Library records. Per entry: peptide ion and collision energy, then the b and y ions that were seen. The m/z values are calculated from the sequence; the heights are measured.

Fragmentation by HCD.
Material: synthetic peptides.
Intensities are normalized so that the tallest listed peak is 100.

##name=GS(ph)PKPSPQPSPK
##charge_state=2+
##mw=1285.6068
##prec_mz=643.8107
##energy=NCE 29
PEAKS
244.166 [19.0] (y2); 331.198 [2.0] (y3); 419.227 [2.0] (y8^2); 428.250 [14.0] (y4); 483.274 [2.0] (y9^2); 531.801 [26.0] (y10^2); 653.362 [6.0] (y6); 740.394 [3.0] (y7); 837.446 [100.0] (y8); 859.371 [2.0] (b8);
965.541 [7.0] (y9); 1043.456 [2.0] (b10)

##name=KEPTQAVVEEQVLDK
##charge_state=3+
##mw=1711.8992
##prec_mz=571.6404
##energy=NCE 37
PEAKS
147.113 [22.0] (y1); 258.145 [11.0] (b2); 262.140 [48.0] (y2); 292.656 [14.0] (b5^2); 328.174 [22.0] (b6^2); 355.198 [2.0] (b3); 375.224 [45.0] (y3); 377.708 [3.0] (b7^2); 456.245 [16.0] (b4); 474.292 [35.0] (y4);
480.256 [2.0] (y8^2); 584.304 [49.0] (b5); 602.351 [14.0] (y5); 655.341 [100.0] (b6); 731.393 [36.0] (y6); 754.409 [41.0] (b7); 853.478 [8.0] (b8); 860.436 [60.0] (y7); 959.504 [57.0] (y8); 982.520 [3.0] (b9);
1058.573 [6.0] (y9); 1129.610 [3.0] (y10)

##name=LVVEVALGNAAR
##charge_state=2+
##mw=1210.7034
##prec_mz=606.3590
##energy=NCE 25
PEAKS
175.119 [5.0] (y1); 213.160 [86.0] (b2); 246.156 [6.0] (y2); 312.228 [26.0] (b3); 317.193 [5.0] (y3); 386.227 [6.0] (y8^2); 431.236 [15.0] (y4); 441.271 [47.0] (b4); 450.749 [2.0] (y9^2); 488.258 [100.0] (y5);
500.283 [23.0] (y10^2); 540.339 [19.0] (b5); 549.817 [1.0] (y11^2); 601.342 [50.0] (y6); 611.376 [22.0] (b6); 672.379 [86.0] (y7); 724.460 [8.0] (b7); 771.447 [43.0] (y8); 781.482 [2.0] (b8); 900.490 [39.0] (y9);
966.562 [1.0] (b10); 999.558 [44.0] (y10); 1098.627 [1.0] (y11)

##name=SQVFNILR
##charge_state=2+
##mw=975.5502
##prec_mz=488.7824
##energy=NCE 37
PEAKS
175.119 [32.0] (y1); 216.098 [100.0] (b2); 288.203 [11.0] (y2); 315.166 [7.0] (b3); 401.287 [10.0] (y3); 515.330 [29.0] (y4); 662.398 [88.0] (y5); 761.467 [91.0] (y6)

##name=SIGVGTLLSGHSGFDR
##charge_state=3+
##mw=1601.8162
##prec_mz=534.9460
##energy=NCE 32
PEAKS
175.119 [19.0] (y1); 201.123 [47.0] (b2); 258.145 [39.0] (b3); 290.146 [2.0] (y2); 357.213 [3.0] (b4); 359.667 [4.0] (y6^2); 388.178 [4.0] (y7^2); 431.694 [14.0] (y8^2); 488.236 [23.0] (y9^2); 494.236 [13.0] (y4);
544.778 [15.0] (y10^2); 581.268 [26.0] (y5); 595.302 [14.0] (y11^2); 623.812 [56.0] (y12^2); 673.347 [6.0] (y13^2); 701.857 [53.0] (y14^2); 718.327 [19.0] (y6); 775.348 [43.0] (y7); 862.380 [100.0] (y8); 975.464 [59.0] (y9);
1088.548 [18.0] (y10); 1189.596 [2.0] (y11); 1246.617 [9.0] (y12)

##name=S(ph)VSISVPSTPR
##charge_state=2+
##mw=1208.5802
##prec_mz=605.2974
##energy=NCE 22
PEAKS
267.074 [10.0] (b2); 272.172 [3.0] (y2); 354.106 [8.0] (b3); 460.251 [2.0] (y4); 467.190 [7.0] (b4); 472.264 [2.0] (y9^2); 554.222 [3.0] (b5); 557.304 [100.0] (y5); 653.291 [3.0] (b6); 656.373 [12.0] (y6);
743.405 [53.0] (y7); 856.489 [11.0] (y8); 943.521 [15.0] (y9)

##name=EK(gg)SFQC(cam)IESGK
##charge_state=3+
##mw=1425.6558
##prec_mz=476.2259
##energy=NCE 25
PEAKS
147.113 [9.0] (y1); 204.134 [8.0] (y2); 267.150 [5.0] (y5^2); 291.166 [28.0] (y3); 303.648 [3.0] (b4^2); 347.165 [15.0] (y6^2); 367.677 [10.0] (b5^2); 372.188 [11.0] (b2); 411.195 [4.0] (y7^2); 420.209 [73.0] (y4);
447.692 [6.0] (b6^2); 459.220 [5.0] (b3); 484.729 [2.0] (y8^2); 528.245 [1.0] (y9^2); 533.293 [63.0] (y5); 606.288 [10.0] (b4); 649.314 [1.0] (y10^2); 693.324 [100.0] (y6); 734.347 [13.0] (b5); 821.382 [7.0] (y7);
894.377 [12.0] (b6)

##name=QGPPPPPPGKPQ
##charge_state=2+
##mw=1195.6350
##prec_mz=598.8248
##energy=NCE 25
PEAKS
147.076 [3.0] (y1); 186.087 [2.0] (b2); 244.129 [16.0] (y2); 283.140 [11.0] (b3); 380.193 [4.0] (b4); 409.232 [13.0] (y8^2); 457.758 [16.0] (y9^2); 477.246 [2.0] (b5); 506.285 [100.0] (y10^2); 526.298 [3.0] (y5);
534.795 [4.0] (y11^2); 623.351 [10.0] (y6); 720.404 [20.0] (y7); 817.457 [28.0] (y8); 914.509 [18.0] (y9); 953.520 [3.0] (b10); 1011.562 [2.0] (y10)

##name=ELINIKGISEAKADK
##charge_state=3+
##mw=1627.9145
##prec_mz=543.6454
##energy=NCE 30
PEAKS
147.113 [12.0] (y1); 243.134 [5.0] (b2); 262.140 [3.0] (y2); 266.658 [5.0] (y5^2); 331.179 [2.0] (y6^2); 333.177 [10.0] (y3); 356.218 [6.0] (b3); 374.695 [32.0] (y7^2); 384.734 [2.0] (b7^2); 431.237 [10.0] (y8^2);
459.748 [20.0] (y9^2); 461.272 [11.0] (y4); 484.792 [3.0] (b9^2); 532.309 [27.0] (y5); 580.338 [5.0] (y11^2); 661.352 [22.0] (y6); 684.398 [2.0] (b13^2); 693.901 [6.0] (y13^2); 711.440 [19.0] (b6); 741.912 [4.0] (b14^2);
748.384 [100.0] (y7); 750.443 [4.0] (y14^2); 768.461 [62.0] (b7); 861.468 [12.0] (y8); 881.545 [10.0] (b8); 918.489 [48.0] (y9)